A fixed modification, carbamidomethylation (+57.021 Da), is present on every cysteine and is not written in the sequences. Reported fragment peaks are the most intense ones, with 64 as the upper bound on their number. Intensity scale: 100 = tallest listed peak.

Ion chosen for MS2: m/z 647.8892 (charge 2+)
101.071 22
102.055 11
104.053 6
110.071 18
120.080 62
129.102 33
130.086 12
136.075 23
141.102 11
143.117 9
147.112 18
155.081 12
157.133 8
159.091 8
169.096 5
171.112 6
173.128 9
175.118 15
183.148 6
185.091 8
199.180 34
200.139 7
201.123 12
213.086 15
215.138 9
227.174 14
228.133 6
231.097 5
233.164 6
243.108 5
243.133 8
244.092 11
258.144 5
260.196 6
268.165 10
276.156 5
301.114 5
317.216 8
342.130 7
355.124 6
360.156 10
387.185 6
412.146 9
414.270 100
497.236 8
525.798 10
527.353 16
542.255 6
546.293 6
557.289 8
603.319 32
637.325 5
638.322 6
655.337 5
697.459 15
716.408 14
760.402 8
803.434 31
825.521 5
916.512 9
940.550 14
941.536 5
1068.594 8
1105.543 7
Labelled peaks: y4 (414.270) | a2 (199.180) | y1-H2O (129.102) | Q immonium (101.071) | y1 (147.112) | y5 (527.353) | y7 (697.459) | b2 (227.174) | y9 (940.550) | y1-NH3 (130.086) | internal IPG (268.165) | y10-H2O 2+ (525.798) | y10 (1068.594) | y3 (317.216) | y2 (260.196) | internal DQG (301.114) | b6 (655.337) | b6-H2O (637.325) | y8 (825.521)
Suggested sequence: LLQDQGIIPGIK (99%)
Modifications: none; Elemental formula: C59H103N15O17; Monoisotopic mass: 1293.7656 Da; Bond coverage: 10 of 11; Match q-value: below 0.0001; Protein: Fructose-bisphosphate aldolase (MEDL_41564, A0A8S3T4S1); Organism: Mytilus edulis; Measured neutral mass: 1293.764 Da; Order not shown by the fragments: none

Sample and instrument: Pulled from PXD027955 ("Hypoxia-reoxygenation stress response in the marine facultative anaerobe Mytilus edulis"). The origin of the sample is Mytilus edulis. Experimental condition: material: digestive gland mitochondria; extract: phosphoprotein enrichment; treatment: hypoxia-reoxygenation (10 min anoxia, 15 min reoxygenation). The protease here was trypsin. What were the spectra measured on? Q Exactive.